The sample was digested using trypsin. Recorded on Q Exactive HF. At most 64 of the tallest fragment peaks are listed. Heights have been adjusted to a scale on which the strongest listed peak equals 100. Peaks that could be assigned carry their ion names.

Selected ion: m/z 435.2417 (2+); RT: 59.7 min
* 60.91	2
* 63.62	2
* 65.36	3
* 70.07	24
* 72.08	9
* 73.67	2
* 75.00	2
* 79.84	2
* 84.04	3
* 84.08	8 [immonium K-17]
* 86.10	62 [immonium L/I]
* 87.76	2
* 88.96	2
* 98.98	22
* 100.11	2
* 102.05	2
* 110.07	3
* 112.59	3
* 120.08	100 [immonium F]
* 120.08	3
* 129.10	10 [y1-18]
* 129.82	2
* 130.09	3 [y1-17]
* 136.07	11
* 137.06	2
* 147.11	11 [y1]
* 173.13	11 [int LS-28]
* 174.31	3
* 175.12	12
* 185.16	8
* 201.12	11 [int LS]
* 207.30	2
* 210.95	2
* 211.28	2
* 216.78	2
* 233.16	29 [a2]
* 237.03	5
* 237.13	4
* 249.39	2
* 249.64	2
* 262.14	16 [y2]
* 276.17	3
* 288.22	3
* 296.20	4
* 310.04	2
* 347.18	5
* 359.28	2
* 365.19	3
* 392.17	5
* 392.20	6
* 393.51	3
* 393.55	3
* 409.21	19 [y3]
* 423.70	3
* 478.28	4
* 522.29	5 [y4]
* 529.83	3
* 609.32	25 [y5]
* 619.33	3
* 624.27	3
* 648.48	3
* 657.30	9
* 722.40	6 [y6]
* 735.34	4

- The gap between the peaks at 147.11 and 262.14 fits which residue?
  The difference is 115.03, which corresponds to aspartate (D), residue mass 115.03.

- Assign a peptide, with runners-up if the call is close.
  FLSLFDK
Assignment confidence: 0.99
Other candidates: nothing close

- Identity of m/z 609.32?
  Assignment for m/z 609.32: y5, i.e. the last 5 residues (SLFDK), charge 1+.

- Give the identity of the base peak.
  Identity of m/z 120.08: immonium F - the immonium ion of phenylalanine.

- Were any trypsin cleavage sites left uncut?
  Zero missed sites.

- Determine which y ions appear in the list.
  y1, y2, y3, y4, y5 and y6.